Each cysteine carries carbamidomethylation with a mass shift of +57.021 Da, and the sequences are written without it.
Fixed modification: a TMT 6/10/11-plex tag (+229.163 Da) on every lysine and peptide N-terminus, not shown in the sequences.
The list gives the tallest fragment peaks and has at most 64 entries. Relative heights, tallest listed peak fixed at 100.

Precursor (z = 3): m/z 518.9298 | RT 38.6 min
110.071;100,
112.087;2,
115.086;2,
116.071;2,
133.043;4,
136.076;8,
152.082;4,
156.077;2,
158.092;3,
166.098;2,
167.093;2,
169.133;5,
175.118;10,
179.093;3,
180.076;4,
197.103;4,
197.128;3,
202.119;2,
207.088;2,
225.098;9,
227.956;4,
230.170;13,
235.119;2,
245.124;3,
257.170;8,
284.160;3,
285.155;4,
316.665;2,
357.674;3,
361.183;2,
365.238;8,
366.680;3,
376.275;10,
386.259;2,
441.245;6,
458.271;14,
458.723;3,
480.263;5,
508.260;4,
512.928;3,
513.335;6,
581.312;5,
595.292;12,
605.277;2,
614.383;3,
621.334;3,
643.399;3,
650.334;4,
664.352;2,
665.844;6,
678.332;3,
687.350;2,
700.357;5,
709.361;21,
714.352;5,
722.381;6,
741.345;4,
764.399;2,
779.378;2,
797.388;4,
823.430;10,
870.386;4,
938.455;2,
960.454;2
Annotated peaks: 175.118 y1 | 458.271 y4 | 621.334 y5 | 722.381 y6 | 823.430 y7 | 938.455 y8 | 366.680 b4++ | 158.092 y1-NH3 | 245.124 y2-NH3 | 441.245 y4-NH3 | 357.674 b4-H2O++ | 458.723 b6-H2O++ | 512.928 p-H2O+++ | 169.133 int. PV-CO | 197.128 int. PV | 284.160 int. PVS | 110.071 H immonium | 112.087 R-NH3 immonium | 136.076 Y immonium | 230.170 cleaved tag
Best match: HSYDTTYPVSR
Confidence: confident
Close rivals: -
Modified residues: only the fixed ones; Chemical formula: C66[13C]4H104N17[15N]O22; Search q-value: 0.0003; Observed mass: 1553.768 Da; Order not shown by the fragments: H1-Y3, P8-S10

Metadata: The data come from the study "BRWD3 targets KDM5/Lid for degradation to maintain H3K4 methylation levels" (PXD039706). The sample was sourced from Drosophila melanogaster. The sample: material: embryos; time: 18-24 h after egg laying; extract: anti-HA immunoprecipitation; mixed conditions: BRWD3-HA IP and Oregon-R control IP, 3 replicates each. The proteins had been digested by trypsin. Measured on Orbitrap Fusion (HCD).